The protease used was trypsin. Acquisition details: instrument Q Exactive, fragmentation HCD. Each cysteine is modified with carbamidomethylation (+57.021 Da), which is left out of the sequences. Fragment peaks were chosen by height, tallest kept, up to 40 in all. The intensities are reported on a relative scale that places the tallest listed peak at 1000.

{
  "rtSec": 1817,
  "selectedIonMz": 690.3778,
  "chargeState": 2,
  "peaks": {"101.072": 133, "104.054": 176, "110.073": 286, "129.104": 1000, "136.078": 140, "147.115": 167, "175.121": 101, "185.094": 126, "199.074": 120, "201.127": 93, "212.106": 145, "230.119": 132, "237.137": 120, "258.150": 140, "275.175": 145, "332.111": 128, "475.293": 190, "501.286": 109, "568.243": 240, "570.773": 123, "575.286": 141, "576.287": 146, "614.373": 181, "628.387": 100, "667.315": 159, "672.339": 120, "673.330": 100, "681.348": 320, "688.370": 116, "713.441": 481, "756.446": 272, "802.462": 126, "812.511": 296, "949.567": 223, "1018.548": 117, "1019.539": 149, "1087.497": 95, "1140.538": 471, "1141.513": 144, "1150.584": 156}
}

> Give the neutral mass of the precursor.
In daltons, 1378.741, from (m/z − 1.00728) × 2.

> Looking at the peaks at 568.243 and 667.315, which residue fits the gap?
The gap comes to 99.072. The residue that fits is valine (V), residue mass 99.068.

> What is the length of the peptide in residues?
Residue count: 13.

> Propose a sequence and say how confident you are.
1. DDTVHVVIATPGR: firm

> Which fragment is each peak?
y7+ 713.441 | y8+ 812.511 | imm H 110.073 | b5+ 568.243 | y9+ 949.567 | y9++ 475.293 | y6+ 614.373 | b6+ 667.315 | b3+ 332.111 | y5+ 501.286 | y1+ 175.121

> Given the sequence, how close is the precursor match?
Computed m/z 690.3675, giving +14.9 ppm error.

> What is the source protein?
Probable ATP-dependent RNA helicase DDX6 (DDX6, P26196), residues 213 to 225.

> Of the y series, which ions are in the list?
y1, y5, y6, y7, y8 and y9.